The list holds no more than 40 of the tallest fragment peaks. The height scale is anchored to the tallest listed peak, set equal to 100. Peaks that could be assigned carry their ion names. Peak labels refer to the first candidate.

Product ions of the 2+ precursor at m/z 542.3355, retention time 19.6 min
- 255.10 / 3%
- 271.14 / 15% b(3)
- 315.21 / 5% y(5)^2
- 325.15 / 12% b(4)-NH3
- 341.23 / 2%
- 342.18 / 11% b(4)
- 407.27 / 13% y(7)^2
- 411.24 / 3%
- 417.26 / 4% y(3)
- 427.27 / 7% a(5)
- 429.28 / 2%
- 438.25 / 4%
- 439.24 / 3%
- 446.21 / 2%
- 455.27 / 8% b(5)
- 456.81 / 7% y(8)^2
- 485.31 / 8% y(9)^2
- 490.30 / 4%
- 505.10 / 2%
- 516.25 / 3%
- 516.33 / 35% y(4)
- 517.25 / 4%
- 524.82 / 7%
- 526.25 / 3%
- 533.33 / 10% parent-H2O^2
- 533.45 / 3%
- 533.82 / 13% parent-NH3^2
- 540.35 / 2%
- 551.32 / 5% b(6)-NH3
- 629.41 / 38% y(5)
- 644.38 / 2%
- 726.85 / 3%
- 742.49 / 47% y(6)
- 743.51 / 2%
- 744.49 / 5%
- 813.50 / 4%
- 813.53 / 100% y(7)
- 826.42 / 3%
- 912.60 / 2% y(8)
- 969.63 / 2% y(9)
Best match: NGVALIVNKR 0.70; alternatively NGVAIIVNKR 0.30
Measured neutral mass: 1082.656 Da

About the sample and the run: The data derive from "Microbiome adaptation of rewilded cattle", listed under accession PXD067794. The sample under study is from Bos taurus. The sample: material: feces; setting: rewilded free-ranging herd, forest and coastal foraging; extract: microbial cell protein, in-gel tryptic digest. Proteins were digested with trypsin. For these measurements the instrument was timsTOF Pro.